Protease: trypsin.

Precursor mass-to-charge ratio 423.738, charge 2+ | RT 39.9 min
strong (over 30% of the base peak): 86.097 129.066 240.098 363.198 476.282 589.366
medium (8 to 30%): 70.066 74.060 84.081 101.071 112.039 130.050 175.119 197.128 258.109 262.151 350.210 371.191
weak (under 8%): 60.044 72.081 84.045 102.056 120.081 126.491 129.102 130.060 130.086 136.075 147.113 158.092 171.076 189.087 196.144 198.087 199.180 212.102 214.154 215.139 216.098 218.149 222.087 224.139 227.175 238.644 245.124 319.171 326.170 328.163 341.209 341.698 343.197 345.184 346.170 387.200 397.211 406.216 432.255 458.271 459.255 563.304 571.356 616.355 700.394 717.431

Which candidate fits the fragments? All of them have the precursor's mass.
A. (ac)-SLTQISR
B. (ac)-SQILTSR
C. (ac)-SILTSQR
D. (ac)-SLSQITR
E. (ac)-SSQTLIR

B

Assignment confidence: 0.99
Ion assignments: 60.044 is imm(S); 74.060 is imm(T); 84.045 is imm(Q-NH3); 86.097 is imm(L/I); 101.071 is imm(Q); 102.056 is a1; 130.050 is b1; 158.092 is y1-NH3; 171.076 is int. TS-H2O; 175.119 is y1; 189.087 is int. TS; 197.128 is int. LT-H2O; 199.180 is int. IL-CO; 215.139 is int. LT; 227.175 is int. IL; 238.644 is y4++; 240.098 is b2-H2O; 245.124 is y2-NH3; 258.109 is b2; 262.151 is y2; 343.197 is a3; 345.184 is y3-H2O; 346.170 is y3-NH3; 350.210 is y6-H2O++; 363.198 is y3; 371.191 is b3; 458.271 is y4-H2O; 459.255 is y4-NH3; 476.282 is y4; 571.356 is y5-H2O; 589.366 is y5; 700.394 is y6-NH3; 717.431 is y6